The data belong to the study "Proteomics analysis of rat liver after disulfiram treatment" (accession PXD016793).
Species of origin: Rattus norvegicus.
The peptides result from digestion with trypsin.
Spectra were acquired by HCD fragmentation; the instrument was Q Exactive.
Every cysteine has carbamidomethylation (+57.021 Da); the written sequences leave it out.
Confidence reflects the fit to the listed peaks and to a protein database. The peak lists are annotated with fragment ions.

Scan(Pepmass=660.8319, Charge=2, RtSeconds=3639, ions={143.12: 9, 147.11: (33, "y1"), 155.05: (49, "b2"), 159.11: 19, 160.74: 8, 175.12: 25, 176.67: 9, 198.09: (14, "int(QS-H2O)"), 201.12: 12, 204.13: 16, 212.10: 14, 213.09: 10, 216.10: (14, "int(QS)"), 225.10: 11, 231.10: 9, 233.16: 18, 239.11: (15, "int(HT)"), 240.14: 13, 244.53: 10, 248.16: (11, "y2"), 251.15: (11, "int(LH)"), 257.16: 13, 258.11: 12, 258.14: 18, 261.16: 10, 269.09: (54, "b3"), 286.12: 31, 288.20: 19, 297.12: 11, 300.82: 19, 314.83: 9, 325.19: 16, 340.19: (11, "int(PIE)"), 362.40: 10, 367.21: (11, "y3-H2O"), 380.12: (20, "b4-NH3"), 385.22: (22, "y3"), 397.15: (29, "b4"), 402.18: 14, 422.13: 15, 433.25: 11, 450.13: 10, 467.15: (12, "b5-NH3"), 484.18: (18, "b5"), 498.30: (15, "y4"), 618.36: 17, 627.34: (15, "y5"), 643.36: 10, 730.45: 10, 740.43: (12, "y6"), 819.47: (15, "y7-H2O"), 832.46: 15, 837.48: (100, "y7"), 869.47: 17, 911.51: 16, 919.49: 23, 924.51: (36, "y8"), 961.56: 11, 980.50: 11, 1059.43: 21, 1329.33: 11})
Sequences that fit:
- GD(-18.01)NQSPIELHTK	90%
PTMs: dehydration on D2
Calculated monoisotopic mass: 1319.6470 Da
Precursor mass error: +1.7 ppm
Intensity explained: 48%
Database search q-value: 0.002
Source protein: Carbonic anhydrase 3 (Ca3, P14141)
Location: 25-36
Organism: Rattus norvegicus